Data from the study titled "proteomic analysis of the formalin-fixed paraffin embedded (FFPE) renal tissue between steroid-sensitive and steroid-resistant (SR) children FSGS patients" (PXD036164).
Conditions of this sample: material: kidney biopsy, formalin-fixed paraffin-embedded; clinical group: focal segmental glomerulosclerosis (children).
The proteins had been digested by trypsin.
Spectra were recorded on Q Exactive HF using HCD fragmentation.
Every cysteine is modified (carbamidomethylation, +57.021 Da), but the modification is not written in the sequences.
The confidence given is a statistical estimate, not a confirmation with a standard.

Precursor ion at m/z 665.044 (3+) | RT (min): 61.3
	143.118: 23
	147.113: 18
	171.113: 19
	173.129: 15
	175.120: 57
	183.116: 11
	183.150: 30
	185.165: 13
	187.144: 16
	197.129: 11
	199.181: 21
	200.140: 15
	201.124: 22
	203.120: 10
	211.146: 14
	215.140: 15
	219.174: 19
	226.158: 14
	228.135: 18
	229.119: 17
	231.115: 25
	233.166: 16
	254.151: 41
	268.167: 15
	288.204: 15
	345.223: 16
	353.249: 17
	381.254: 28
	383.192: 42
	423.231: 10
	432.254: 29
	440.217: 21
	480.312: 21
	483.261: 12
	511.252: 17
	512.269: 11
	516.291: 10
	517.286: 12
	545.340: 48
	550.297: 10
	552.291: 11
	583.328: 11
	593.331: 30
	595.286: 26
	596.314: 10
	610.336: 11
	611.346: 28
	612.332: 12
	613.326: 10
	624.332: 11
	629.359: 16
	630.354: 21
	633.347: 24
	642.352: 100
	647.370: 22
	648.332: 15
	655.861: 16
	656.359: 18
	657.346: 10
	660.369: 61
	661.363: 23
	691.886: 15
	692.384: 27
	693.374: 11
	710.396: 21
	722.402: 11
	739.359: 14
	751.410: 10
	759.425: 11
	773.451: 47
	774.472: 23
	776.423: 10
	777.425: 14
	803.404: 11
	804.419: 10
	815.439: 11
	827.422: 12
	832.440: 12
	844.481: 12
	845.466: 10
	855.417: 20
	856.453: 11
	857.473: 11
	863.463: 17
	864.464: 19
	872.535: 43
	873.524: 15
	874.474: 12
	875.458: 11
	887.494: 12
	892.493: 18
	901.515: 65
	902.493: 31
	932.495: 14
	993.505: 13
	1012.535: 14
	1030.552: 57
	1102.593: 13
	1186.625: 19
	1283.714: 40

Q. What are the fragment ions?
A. 175.120 = y_1 +R, 288.204 = y_2 +L, 345.223 = y_3 +G, 432.254 = y_4 +S, 545.340 = y_5 +L, 660.369 = y_6 +D, 773.451 = y_7 +L, 844.481 = y_8 +A, 901.515 = y_9 +G, 1030.552 = y_10 +E, 1186.625 = y_11 +K(+27.99), 1283.714 = y_12 +P, 642.352 = y_12^2, 691.886 = y_13^2 +V, 611.346 = b_6, 710.396 = b_7 +V, 1012.535 = y_10-H2O, 633.347 = y_12-H2O^2, 423.231 = b_4-H2O, 593.331 = b_6-H2O, 268.167 = internal-PIG, 383.192 = internal-PK(+27.99)E, 440.217 = internal-PK(+27.99)EG, 511.252 = internal-PK(+27.99)EGA, 624.332 = internal-PK(+27.99)EGAL

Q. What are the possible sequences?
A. ETPIGLVPK(+27.99)EGALDLSGLR (prob. 90%)

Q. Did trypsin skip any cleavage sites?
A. It has none.